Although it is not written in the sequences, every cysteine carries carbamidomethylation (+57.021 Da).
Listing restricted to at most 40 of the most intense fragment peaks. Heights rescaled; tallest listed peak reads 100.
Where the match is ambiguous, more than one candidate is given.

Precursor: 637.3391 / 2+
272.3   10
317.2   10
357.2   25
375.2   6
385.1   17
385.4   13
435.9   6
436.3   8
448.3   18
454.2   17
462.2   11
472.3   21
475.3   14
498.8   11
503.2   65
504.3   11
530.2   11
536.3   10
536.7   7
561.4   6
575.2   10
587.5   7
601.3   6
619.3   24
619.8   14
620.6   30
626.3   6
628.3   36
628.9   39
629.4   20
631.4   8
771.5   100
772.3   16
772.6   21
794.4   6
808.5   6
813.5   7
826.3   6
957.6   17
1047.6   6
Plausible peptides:
1. DSNWPLLTVTK (confidence 0.99)
Formula: C58H92N14O18; Theoretical neutral mass: 1272.6714 Da; Precursor mass error: -6.1 ppm; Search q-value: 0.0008; Precursor neutral mass: 1272.664 Da
Labelled peaks: y5-H2O++ 272.3, b3 317.2, y4 448.3, a4 475.3, b4 503.2, b4 13C 504.3, y9++ 536.3, y5 561.4, precursor-H2O++ 628.3, y7 771.5, b7-H2O 808.5, y8 957.6

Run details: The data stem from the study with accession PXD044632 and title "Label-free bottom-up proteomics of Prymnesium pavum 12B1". Taxonomy: Prymnesium parvum. Sample details: strain: 12B1; material: lyophilized cell pellet; extract: tryptic peptides (urea/SDS lysate). Enzyme: trypsin. The peptide ions were fragmented by CID; the mass spectrometer was Orbitrap Fusion. Fragment m/z values are accurate only to about 0.5.